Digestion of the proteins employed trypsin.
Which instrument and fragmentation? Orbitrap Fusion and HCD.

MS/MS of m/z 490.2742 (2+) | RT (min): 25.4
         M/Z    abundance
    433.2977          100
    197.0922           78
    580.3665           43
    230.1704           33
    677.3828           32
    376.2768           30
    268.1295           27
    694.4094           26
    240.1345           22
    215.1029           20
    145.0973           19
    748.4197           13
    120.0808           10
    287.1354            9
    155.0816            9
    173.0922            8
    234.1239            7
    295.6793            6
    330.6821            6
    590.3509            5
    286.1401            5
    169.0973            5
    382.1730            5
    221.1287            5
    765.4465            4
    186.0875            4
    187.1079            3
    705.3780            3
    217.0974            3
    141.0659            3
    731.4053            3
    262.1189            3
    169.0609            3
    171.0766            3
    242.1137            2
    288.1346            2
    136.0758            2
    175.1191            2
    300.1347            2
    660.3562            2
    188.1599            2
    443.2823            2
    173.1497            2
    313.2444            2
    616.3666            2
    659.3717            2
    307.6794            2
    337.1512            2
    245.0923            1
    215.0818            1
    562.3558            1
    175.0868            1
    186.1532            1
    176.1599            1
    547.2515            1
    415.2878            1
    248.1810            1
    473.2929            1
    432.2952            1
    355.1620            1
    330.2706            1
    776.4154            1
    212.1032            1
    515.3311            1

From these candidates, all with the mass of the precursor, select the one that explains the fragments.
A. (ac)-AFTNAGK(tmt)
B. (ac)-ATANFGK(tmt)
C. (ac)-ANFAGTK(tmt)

Option: B; peptide: (ac)-ATANFGK(tmt). The b and y ion matches total 3 for A, 8 for B and 1 for C.

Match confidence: secure, 99%
Labelled peaks: immonium F 120.0808, TA-CO internal 145.0973, TA-H2O internal 155.0816, TA internal 173.0922, AN internal 186.0875, a2 187.1079, b2-H2O 197.0922, b2 215.1029, whole tag 230.1704, NF-CO internal 234.1239, NF internal 262.1189, b3-H2O 268.1295, b3 286.1401, TAN internal 287.1354, y1 376.2768, b4-H2O 382.1730, y2-H2O 415.2878, y2 433.2977, b5 547.2515, y3-H2O 562.3558, y3 580.3665, y4-NH3 677.3828, y4 694.4094, y5-NH3 748.4197, y5 765.4465